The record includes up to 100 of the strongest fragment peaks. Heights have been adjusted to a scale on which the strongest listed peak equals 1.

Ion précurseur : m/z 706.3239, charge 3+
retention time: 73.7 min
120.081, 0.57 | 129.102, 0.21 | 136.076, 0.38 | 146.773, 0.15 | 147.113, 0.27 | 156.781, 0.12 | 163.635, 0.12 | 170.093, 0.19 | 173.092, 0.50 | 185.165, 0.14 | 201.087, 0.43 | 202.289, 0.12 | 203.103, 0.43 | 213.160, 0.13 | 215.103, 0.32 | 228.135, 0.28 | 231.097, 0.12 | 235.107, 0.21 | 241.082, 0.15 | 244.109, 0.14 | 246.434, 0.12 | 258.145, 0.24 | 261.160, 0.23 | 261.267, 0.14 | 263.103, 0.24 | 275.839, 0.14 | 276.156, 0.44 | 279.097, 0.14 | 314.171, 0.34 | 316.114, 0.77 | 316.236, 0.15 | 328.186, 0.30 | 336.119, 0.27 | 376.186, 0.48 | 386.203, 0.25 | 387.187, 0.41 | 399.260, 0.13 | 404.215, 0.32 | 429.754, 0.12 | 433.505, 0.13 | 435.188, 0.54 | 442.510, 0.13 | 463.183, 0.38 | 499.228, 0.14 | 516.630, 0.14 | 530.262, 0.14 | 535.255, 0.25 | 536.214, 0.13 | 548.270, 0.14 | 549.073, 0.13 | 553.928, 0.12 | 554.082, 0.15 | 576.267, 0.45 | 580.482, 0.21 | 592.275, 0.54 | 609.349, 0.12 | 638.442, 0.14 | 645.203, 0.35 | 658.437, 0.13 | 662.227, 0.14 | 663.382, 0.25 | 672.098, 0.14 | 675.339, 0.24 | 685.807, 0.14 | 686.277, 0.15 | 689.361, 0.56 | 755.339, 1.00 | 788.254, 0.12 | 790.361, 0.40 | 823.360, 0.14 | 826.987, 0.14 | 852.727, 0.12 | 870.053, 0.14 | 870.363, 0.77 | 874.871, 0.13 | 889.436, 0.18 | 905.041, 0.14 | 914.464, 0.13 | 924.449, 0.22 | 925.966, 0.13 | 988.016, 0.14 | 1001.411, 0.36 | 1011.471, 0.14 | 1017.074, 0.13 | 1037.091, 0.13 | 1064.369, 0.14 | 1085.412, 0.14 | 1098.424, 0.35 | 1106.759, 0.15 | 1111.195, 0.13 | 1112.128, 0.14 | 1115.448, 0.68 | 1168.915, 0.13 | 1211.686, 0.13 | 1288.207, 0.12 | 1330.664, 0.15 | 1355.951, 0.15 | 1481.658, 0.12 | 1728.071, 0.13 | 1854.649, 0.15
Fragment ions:
| m/z | ion |
|---|---|
| 147.113 | y1 |
| 276.156 | y2 |
| 404.215 | y3 |
| 535.255 | y4 |
| 592.275 | y5 |
| 755.339 | y6 |
| 870.363 | y7 |
| 1001.411 | y8 |
| 1115.448 | y9 |
| 201.087 | b2 |
| 316.114 | b3 |
| 463.183 | b4 |
| 576.267 | b5 |
| 675.339 | b6 |
| 790.361 | b7 |
| 889.436 | b8 |
| 129.102 | y1-H2O |
| 258.145 | y2-H2O |
| 386.203 | y3-H2O |
| 387.187 | y3-NH3 |
| 1098.424 | y9-NH3 |
| 173.092 | a2 |
| 435.188 | a4 |
| 548.270 | a5 |
| 185.165 | int. IV-CO |
| 213.160 | int. IV |
| 215.103 | int. VD |
| 228.135 | int. IN |
| 235.107 | int. DF-CO |
| 261.160 | int. FI |
| 263.103 | int. DF |
| 279.097 | int. DY |
| 314.171 | int. VDV |
| 328.186 | int. IVD |
| 336.119 | int. DYG |
| 376.186 | int. DFI |
| 120.081 | F immonium |
| 136.076 | Y immonium |
Peptide call: AEDFIVDVINMDYGMQEK, very strong, 99%
Modified residues: none
Monoisotopic mass: 2115.9493 Da
Precursor error: +0.3 ppm
Matched intensity: 60%
Cleavages seen: 16 of 17
Protein match: Deoxynucleoside triphosphate triphosphohydrolase SAMHD1 (SAMHD1, Q9Y3Z3)
Location: 495-512
Organism: Homo sapiens
Precursor neutral mass: 2115.950 Da
Order not shown by the fragments: A1-E2

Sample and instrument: Organism(s): Homo sapiens. The sample: clinical group: histologically normal; time: adult; material: CD4+ T cells; extract: basic reversed-phase peptide fractionation; method: basic reversed-phase fractionation, LTQ Orbitrap Elite; fraction: 09. For digestion, trypsin was used. MS/MS fragmentation: HCD.